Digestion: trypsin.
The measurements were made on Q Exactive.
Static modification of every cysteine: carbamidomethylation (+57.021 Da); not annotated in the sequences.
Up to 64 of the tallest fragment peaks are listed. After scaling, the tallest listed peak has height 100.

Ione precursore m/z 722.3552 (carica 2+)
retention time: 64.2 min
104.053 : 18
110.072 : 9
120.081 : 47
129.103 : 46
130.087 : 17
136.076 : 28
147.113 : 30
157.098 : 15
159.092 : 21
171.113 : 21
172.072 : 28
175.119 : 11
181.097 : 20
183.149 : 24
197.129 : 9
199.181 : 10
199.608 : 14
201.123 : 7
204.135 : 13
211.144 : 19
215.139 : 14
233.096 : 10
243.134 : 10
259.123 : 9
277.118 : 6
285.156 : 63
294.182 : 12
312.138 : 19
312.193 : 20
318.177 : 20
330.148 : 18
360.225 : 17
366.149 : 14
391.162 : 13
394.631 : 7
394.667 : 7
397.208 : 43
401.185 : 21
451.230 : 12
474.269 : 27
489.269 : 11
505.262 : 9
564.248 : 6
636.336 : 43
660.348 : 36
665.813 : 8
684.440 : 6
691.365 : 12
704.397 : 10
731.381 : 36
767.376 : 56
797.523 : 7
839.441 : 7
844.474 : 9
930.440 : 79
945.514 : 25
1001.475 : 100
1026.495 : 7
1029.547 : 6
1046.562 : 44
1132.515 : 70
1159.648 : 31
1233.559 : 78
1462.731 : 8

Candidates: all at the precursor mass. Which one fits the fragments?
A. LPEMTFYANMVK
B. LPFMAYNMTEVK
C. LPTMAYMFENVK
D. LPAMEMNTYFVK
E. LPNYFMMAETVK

C - LPTMAYMFENVK. How many b and y ions match? 4 for A, 4 for B, 12 for C, 4 for D and 4 for E.

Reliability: 99%
Fragment matches: 147.113 = y1 | 360.225 = y3 | 489.269 = y4 | 636.336 = y5 | 767.376 = y6 | 930.440 = y7 | 1001.475 = y8 | 1132.515 = y9 | 1233.559 = y10 | 665.813 = y11 2+ | 211.144 = b2 | 312.193 = b3 | 129.103 = y1-H2O | 130.087 = y1-NH3 | 294.182 = b3-H2O | 183.149 = a2 | 233.096 = internal TM | 277.118 = internal FE | 312.138 = internal PTM-H2O | 330.148 = internal PTM | 366.149 = internal MAY | 391.162 = internal FEN | 401.185 = internal PTMA | 564.248 = internal PTMAY | 104.053 = imm(M) | 120.081 = imm(F) | 136.076 = imm(Y)
Probable second peptide in the scan: NGLLTTIAWGVGNK, charge 2, m/z 722.40; its peaks: 172.072 = b2 | 285.156 = b3 | 318.177 = y3 | 474.269 = y5 | 660.348 = y6 | 731.381 = y7 | 945.514 = y9 | 1046.562 = y10 | 1159.648 = y11